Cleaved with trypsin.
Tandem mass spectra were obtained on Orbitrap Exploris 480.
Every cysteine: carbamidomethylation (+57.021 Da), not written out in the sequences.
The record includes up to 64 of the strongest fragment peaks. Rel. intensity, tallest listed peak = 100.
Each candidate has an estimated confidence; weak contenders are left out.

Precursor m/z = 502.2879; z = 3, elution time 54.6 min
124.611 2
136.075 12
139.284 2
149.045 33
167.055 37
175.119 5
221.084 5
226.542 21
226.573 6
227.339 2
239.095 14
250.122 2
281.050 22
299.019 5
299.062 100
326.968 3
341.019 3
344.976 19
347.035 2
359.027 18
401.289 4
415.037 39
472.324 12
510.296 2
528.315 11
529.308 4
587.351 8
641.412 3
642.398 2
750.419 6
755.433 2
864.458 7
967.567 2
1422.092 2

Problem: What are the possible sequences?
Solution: KAVASAINYDALIR
Chance of being right: 0.99

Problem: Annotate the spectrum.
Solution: imm. Y 136.075; y1 175.119; y3 401.289; y4 472.324; b6 528.315; y5 587.351; y6 750.419; y7 864.458

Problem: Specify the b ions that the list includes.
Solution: b6.

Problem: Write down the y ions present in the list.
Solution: y1, y3, y4, y5, y6 and y7.

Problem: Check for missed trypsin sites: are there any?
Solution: Missed after K1; count 1.

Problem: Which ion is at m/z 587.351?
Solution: That peak, m/z 587.351, is y5: the last 5 residues (DALIR), charge 1+.